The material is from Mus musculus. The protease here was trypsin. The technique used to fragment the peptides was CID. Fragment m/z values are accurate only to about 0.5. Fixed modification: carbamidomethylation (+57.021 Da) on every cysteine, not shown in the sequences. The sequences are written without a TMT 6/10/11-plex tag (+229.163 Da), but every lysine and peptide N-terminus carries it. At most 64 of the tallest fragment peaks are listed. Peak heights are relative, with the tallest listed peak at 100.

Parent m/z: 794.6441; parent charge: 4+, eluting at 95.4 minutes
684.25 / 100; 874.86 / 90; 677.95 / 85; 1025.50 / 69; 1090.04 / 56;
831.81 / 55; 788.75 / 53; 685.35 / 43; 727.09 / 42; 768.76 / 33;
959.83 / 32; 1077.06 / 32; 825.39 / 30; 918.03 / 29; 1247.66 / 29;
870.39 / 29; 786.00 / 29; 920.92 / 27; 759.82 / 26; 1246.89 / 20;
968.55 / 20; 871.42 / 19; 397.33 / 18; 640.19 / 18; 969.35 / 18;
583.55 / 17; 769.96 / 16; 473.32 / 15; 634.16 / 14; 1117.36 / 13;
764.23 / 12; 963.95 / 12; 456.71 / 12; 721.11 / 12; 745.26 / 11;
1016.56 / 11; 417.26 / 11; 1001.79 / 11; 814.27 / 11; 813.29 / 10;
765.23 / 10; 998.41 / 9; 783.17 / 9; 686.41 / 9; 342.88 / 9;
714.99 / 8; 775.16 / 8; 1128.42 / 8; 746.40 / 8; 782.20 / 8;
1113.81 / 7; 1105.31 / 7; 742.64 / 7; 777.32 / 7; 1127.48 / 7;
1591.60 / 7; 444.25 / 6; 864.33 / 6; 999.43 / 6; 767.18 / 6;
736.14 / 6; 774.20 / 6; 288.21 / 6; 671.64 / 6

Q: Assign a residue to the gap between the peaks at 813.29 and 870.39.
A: Difference 57.10, in line with glycine (G) (residue mass 57.02).

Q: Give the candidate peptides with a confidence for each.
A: GKDEEEEEEDVSTLEQGEPGLELR (confidence 0.99)

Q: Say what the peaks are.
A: y2 (288.21), y3 (417.26), y6 (684.25), y6++ (342.88), y7 (813.29), y8 (870.39), y9 (998.41), y10 (1127.48), y12++ (671.64), y13++ (714.99), y14++ (764.23), y23+++ (963.95), b9++ (767.18), b11++ (874.86), b12++ (918.03), b13++ (968.55), b18++ (1246.89), b6-H2O (1128.42), a7 (1247.66), y6 isotope (685.35), y8 isotope (871.42)